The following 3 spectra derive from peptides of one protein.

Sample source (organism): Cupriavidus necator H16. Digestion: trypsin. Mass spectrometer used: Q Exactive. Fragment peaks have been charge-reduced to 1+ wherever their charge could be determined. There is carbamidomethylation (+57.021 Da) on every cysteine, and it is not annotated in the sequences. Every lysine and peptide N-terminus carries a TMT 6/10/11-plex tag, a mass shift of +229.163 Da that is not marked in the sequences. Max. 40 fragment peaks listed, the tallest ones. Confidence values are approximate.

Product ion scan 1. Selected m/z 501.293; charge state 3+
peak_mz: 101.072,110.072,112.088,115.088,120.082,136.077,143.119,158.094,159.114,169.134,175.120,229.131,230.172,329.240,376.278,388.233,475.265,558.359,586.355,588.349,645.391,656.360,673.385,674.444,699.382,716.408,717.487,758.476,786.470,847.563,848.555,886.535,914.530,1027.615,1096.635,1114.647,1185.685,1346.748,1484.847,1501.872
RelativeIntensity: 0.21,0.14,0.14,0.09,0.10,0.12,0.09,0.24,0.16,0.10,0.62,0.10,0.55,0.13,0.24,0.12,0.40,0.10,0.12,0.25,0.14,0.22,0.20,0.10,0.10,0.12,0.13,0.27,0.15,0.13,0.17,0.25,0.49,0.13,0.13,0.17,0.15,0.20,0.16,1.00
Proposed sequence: RAESLQLSAAAR
Confidence in the match: 99%
Fragment annotation: 101.07 [Imm-Q] | 112.09 [Imm-R-NH3] | 158.09 [y1-NH3] | 175.12 [y1] | 229.13 [y2-NH3] | 230.17 [cleaved tag] | 388.23 [y4] | 475.27 [y5] | 558.36 [a3] | 586.36 [b3] | 588.35 [y6] | 645.39 [a4] | 656.36 [b4-NH3] | 673.39 [b4] | 699.38 [y7-NH3] | 716.41 [y7] | 758.48 [a5] | 786.47 [b5] | 886.54 [a6] | 914.53 [b6] | 1027.62 [b7] | 1096.64 [b8-H2O] | 1114.65 [b8] | 1185.69 [b9] | 1501.87 [prec]

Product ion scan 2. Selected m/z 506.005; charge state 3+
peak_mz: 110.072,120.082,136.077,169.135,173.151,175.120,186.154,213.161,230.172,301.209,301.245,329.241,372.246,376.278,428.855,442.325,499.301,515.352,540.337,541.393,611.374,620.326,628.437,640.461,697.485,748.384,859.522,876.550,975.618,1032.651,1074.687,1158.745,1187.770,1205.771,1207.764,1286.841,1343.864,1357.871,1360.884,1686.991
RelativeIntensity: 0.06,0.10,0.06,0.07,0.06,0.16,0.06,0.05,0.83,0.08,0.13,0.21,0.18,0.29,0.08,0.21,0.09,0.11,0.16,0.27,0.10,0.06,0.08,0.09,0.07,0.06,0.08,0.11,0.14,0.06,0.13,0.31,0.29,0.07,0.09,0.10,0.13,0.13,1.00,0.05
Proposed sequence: VLVVGSSLRK
Confidence in the match: 99%
Fragment annotation: 230.17 [cleaved tag] | 301.25 [a1] | 329.24 [b1] | 376.28 [y1] | 442.33 [b2] | 515.35 [y2-NH3] | 541.39 [b3] | 628.44 [y3-NH3] | 640.46 [b4] | 697.49 [b5] | 859.52 [y6-NH3] | 876.55 [y6] | 975.62 [y7] | 1074.69 [y8] | 1187.77 [y9]

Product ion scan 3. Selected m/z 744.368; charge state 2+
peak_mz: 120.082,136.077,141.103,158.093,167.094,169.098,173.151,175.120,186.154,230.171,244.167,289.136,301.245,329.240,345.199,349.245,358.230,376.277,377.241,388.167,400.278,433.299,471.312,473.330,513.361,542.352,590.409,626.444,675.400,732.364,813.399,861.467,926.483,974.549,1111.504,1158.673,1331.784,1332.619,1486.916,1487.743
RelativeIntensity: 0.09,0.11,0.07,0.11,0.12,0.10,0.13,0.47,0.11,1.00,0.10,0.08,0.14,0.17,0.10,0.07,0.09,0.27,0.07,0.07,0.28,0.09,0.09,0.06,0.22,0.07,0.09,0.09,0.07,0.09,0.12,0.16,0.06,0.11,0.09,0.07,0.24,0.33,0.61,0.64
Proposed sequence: FSYEGLNSADR
Confidence in the match: 99%
Fragment annotation: 120.08 [Imm-F] | 136.08 [Imm-Y] | 158.09 [y1-NH3] | 175.12 [y1] | 230.17 [cleaved tag] | 349.25 [a1] | 377.24 [b1] | 732.36 [y7] | 813.40 [b5] | 926.48 [b6] | 1111.50 [y10] | 1487.74 [prec]

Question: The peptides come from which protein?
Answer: NADH-quinone oxidoreductase (nuoG, Q0KCS4).

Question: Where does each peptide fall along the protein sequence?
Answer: FSYEGLNSADR (263-273), VLVVGSSLRK (373-382), RAESLQLSAAAR (693-704).

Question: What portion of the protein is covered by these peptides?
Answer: 4% of the sequence (33 out of 788 residues).